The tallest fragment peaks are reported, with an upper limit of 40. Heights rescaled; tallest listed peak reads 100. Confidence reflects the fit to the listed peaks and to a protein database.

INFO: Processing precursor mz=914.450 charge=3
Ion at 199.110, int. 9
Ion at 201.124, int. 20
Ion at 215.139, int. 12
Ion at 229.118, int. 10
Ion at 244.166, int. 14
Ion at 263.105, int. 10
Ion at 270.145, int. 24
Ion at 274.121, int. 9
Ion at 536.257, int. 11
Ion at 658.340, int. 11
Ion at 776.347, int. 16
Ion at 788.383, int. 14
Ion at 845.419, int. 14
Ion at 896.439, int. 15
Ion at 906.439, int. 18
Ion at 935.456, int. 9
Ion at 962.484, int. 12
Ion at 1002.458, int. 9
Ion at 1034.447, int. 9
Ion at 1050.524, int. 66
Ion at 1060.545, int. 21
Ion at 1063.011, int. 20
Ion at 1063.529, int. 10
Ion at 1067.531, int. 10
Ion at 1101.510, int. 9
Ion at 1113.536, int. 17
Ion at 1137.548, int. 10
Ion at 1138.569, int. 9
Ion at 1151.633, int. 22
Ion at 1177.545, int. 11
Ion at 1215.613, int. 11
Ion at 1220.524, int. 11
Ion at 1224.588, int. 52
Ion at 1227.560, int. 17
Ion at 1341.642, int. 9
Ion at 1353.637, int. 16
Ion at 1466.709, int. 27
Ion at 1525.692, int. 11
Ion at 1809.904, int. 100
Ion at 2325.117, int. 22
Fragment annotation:
| m/z | ion |
|---|---|
| 270.145 | b3-18 |
| 896.439 | y7 |
| 935.456 | y8-18 |
| 962.484 | y18^2+ |
| 1050.524 | y9 |
| 1063.011 | y20^2+ |
| 1137.548 | y10 |
| 1224.588 | y11 |
| 1227.560 | b24^2+ |
| 1353.637 | y12 |
| 1466.709 | y13 |
| 2325.117 | y22 |
Possible identities:
1. STVETVNSAGSELLESSPGDEINHLR [high, 90%]
Elemental formula: C113H185N33O46 | Calculated monoisotopic mass: 2740.3151 Da | Share of listed intensity explained: 40% | Bonds covered: 10 of 25 | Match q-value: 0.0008 | Precursor neutral mass: 2740.328 Da

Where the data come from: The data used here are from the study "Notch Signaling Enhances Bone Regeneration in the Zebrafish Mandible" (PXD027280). The sample was taken from Danio rerio. Recorded for this sample: material: regenerating mandible tissue. The protein sample was treated with trypsin for digestion. Recorded on Q Exactive HF. Fragment peaks have been charge-reduced to 1+ wherever their charge could be determined.